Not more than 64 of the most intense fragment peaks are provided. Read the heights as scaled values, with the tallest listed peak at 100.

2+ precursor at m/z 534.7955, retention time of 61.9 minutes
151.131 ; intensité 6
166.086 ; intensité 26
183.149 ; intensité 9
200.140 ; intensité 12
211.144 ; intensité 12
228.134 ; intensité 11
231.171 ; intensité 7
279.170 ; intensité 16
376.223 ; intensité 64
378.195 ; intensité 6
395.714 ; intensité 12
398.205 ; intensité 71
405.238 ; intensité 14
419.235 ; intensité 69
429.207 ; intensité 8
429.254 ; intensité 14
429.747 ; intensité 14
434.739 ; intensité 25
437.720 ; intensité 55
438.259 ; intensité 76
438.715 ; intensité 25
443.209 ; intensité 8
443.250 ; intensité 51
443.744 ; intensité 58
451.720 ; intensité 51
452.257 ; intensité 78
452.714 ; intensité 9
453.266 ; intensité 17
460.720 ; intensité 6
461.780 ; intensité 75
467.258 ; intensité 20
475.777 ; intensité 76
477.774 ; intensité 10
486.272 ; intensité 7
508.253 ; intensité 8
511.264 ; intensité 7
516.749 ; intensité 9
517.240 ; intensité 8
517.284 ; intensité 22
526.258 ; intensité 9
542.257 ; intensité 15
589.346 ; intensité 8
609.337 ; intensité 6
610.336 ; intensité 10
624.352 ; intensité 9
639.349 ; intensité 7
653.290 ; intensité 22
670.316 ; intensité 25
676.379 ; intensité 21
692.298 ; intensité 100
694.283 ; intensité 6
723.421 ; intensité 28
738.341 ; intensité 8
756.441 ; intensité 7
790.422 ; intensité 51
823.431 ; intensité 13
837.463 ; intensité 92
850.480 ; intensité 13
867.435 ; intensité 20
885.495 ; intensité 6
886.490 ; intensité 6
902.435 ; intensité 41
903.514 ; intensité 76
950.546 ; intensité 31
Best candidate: FATRLSNIF (0.60); else FATRISNIF (0.35)
Leucine and isoleucine cannot be told apart here.
What each peak is (top candidate): 452.257 (b8++), 903.514 (b8), 443.744 (b8-NH3++), 443.250 (b8-H2O++), 790.422 (b7), 166.086 (y1), 676.379 (b6), 279.170 (y2), 850.480 (y7), 395.714 (b7++), 589.346 (b5), 885.495 (b8-H2O)
Another precursor seems to contribute: IPYHIVNIV [z=2] - 211.144 (b2), 231.171 (y2), 511.264 (b4), 624.352 (b5), 723.421 (b6), 837.463 (b7), 950.546 (b8)

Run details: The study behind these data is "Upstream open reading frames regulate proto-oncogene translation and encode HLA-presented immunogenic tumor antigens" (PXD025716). Sample species: Homo sapiens. Experimental condition: material: CD34-enriched hematopoietic progenitor cells from mobilized blood; clinical group: benign (no hematological malignancy); extract: HLA class I peptides (W6/32 immunoaffinity); method: nano-LC-MS/MS, Orbitrap Fusion Lumos, CID, positive. The workflow contained no protease digestion step. Fragmentation by CID.